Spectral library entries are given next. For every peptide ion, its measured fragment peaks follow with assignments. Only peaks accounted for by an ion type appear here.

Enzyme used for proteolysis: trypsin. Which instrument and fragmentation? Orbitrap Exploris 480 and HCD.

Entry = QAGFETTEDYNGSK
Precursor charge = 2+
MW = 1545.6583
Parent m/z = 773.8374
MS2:
101.071, Intensität 24 = a1
120.081, Intensität 99 = immonium F
129.103, Intensität 31 = y1-H2O
147.113, Intensität 26 = y1
172.108, Intensität 46 = a2
182.093, Intensität 11 = b2-H2O
183.077, Intensität 17 = b2-NH3
200.103, Intensität 38 = b2
240.098, Intensität 19 = b3-NH3
257.126, Intensität 30 = b3
291.166, Intensität 14 = y3
334.143, Intensität 19 = int GFE
387.172, Intensität 37 = b4-NH3
405.208, Intensität 25 = y4
568.279, Intensität 26 = y5
683.303, Intensität 24 = y6
764.828, Intensität 46 = precursor-H2O++
812.348, Intensität 35 = y7
913.395, Intensität 65 = y8
979.408, Intensität 13 = b9
1014.434, Intensität 100 = y9
1125.468, Intensität 17 = y10-H2O
1143.478, Intensität 58 = y10
1290.563, Intensität 20 = y11
1347.577, Intensität 53 = y12
$$$$
Assignment confidence: 0.99

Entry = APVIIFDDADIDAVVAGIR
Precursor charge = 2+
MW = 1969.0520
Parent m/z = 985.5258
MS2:
141.102, Intensität 12 = a2
169.097, Intensität 27 = b2
169.133, Intensität 14 = int PV-CO
175.119, Intensität 7 = y1
187.071, Intensität 5 = int DA
197.128, Intensität 30 = int PV
199.181, Intensität 6 = int II-CO
213.159, Intensität 4 = int VI
227.176, Intensität 6 = int II
240.170, Intensität 6 = a3
268.165, Intensität 73 = b3
300.156, Intensität 7 = int ADI
310.212, Intensität 29 = int PVI
345.221, Intensität 9 = y3
353.254, Intensität 33 = a4
381.249, Intensität 81 = b4
416.263, Intensität 14 = y4
423.296, Intensität 14 = int PVII
466.340, Intensität 16 = a5
494.333, Intensität 30 = b5
515.329, Intensität 14 = y5
614.401, Intensität 5 = y6
641.404, Intensität 7 = b6
685.434, Intensität 19 = y7
756.431, Intensität 9 = b7
800.464, Intensität 15 = y8
871.446, Intensität 6 = b8
913.548, Intensität 17 = y9
1028.579, Intensität 20 = y10
1057.523, Intensität 7 = b10
1099.601, Intensität 19 = y11
1214.634, Intensität 25 = y12
1329.664, Intensität 52 = y13
1476.731, Intensität 100 = y14
1589.818, Intensität 59 = y15
1702.914, Intensität 15 = y16
$$$$
Assignment confidence: 0.90

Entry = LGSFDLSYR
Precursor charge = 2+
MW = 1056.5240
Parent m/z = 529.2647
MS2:
120.081, Intensität 50 = immonium F
136.076, Intensität 17 = immonium Y
143.117, Intensität 28 = a2
171.113, Intensität 58 = b2
175.119, Intensität 18 = y1
240.134, Intensität 9 = b3-H2O
258.145, Intensität 15 = b3
327.166, Intensität 10 = y5++
425.213, Intensität 32 = y3
538.299, Intensität 41 = y4
653.325, Intensität 71 = y5
800.395, Intensität 36 = y6
887.420, Intensität 52 = y7
926.439, Intensität 12 = y8-H2O
944.447, Intensität 100 = y8
$$$$
Assignment confidence: 0.90

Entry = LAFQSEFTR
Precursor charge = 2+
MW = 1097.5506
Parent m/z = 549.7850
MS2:
101.071, Intensität 10 = immonium Q
102.055, Intensität 4 = immonium E
120.081, Intensität 100 = immonium F
157.133, Intensität 47 = a2
175.119, Intensität 13 = y1
185.128, Intensität 43 = b2
191.118, Intensität 9 = int AF-CO
219.113, Intensität 6 = int AF
276.133, Intensität 24 = int FQ
276.167, Intensität 4 = y2
332.197, Intensität 6 = b3
347.171, Intensität 2 = int AFQ
375.180, Intensität 6 = y6-H2O++
384.187, Intensität 3 = y6++
423.233, Intensität 11 = y3
448.714, Intensität 4 = y7-H2O++
449.207, Intensität 7 = y7-NH3++
457.721, Intensität 8 = y7++
460.251, Intensität 2 = b4
552.276, Intensität 13 = y4
621.294, Intensität 2 = y5-H2O
639.308, Intensität 99 = y5
749.358, Intensität 7 = y6-H2O
750.340, Intensität 21 = y6-NH3
767.367, Intensität 61 = y6
914.435, Intensität 78 = y7
968.445, Intensität 3 = y8-NH3
985.470, Intensität 39 = y8
$$$$
Assignment confidence: 0.99